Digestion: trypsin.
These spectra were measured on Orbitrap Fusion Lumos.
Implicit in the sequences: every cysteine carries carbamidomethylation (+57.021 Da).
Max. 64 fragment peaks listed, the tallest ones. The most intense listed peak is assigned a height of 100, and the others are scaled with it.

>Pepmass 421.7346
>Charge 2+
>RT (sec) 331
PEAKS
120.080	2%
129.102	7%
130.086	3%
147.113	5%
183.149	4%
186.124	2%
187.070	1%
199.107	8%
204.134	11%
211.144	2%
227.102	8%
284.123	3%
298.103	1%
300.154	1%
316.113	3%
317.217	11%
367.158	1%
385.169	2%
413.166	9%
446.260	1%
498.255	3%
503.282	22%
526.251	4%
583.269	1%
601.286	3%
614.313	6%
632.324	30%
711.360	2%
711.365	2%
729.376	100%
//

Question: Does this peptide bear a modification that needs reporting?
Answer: None.

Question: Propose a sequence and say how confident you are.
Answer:
#1 LPEGELGK: secure, 99%

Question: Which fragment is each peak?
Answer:
- y1-H2O, 129.102
- y1-NH3, 130.086
- y1, 147.113
- a2, 183.149
- y2-H2O, 186.124
- EG internal, 187.070
- PE-CO internal, 199.107
- y2, 204.134
- b2, 211.144
- PE internal, 227.102
- PEG internal, 284.123
- EGE-H2O internal, 298.103
- GEL internal, 300.154
- EGE internal, 316.113
- y3, 317.217
- PEGE internal, 413.166
- y4, 446.260
- a5, 498.255
- y5, 503.282
- b5, 526.251
- PEGELG internal, 583.269
- y6-H2O, 614.313
- y6, 632.324
- y7-H2O, 711.365
- y7, 729.376

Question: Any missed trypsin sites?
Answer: Count: 0.

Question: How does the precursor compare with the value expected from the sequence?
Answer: Calc. m/z 421.7345, error +0.1 ppm.

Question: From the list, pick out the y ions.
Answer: y1, y2, y3, y4, y5, y6 and y7.